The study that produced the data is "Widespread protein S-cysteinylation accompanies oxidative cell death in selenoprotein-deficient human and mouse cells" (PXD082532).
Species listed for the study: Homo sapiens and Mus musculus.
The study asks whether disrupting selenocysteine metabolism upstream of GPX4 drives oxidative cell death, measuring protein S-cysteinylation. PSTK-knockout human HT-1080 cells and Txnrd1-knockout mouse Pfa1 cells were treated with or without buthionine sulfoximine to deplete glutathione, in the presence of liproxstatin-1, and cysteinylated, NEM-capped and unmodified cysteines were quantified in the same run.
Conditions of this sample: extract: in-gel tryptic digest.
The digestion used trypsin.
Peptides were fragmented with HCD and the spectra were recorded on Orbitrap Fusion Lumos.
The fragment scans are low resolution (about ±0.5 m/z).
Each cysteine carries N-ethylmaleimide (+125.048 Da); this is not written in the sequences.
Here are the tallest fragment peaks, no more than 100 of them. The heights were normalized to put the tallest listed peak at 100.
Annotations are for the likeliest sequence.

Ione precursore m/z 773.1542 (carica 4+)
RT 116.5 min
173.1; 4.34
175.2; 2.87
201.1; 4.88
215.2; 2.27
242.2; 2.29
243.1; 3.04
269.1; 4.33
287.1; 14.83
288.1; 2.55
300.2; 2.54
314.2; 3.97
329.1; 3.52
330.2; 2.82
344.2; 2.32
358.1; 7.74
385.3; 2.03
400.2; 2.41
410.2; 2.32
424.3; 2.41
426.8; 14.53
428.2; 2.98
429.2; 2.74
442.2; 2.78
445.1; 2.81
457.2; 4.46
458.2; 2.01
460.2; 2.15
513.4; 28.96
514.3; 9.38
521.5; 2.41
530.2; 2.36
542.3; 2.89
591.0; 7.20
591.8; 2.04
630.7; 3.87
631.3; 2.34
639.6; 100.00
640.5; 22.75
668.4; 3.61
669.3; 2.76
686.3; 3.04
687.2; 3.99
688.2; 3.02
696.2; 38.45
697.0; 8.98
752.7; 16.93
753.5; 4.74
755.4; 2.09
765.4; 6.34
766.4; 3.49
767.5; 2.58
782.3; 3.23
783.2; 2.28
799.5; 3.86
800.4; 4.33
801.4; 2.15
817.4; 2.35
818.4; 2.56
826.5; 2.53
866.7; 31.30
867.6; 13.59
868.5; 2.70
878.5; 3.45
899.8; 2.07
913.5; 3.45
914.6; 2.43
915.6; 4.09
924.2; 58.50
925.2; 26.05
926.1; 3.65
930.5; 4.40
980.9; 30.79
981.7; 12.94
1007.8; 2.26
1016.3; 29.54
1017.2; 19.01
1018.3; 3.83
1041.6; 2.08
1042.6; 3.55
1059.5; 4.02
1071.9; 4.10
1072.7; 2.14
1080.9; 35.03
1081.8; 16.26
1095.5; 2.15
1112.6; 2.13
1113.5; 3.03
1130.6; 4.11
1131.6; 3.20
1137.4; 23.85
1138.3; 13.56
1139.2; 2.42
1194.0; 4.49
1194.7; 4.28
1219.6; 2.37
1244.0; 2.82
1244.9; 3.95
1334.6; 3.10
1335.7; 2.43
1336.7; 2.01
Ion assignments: 639.6 -> y11^2, 924.2 -> y15^2, 696.2 -> y12^2, 1080.9 -> y18^2, 866.7 -> y14^2, 980.9 -> y16^2, 1016.3 -> y17^2, 513.4 -> y4, 1137.4 -> y19^2, 752.7 -> y13^2 or y19-18^3, 287.1 -> b3, 514.3 -> y4+i, 358.1 -> b4, 930.5 -> b10, 173.1 -> b2, 1130.6 -> b12, 1059.5 -> b11, 1131.6 -> b12+i, 686.3 -> b8-18, 175.2 -> y1, 445.1 -> b5, 826.5 -> y7, 817.4 -> b9, 385.3 -> y3
Proposed sequence: DGNASGTTLLEALDCILPPTRPTDKPLR
Conf.: 99%
Modified residues: only the fixed ones
Chemical formula: C133H221N37O45S
Theoretical neutral mass: 3088.5863 Da
Mass error: +0.5 ppm
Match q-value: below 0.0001
Precursor neutral mass: 3088.588 Da
Residues whose order the peaks leave open: D1-G2, G6-L9, C15-I16, P18-R21, P22-D24, P26-L27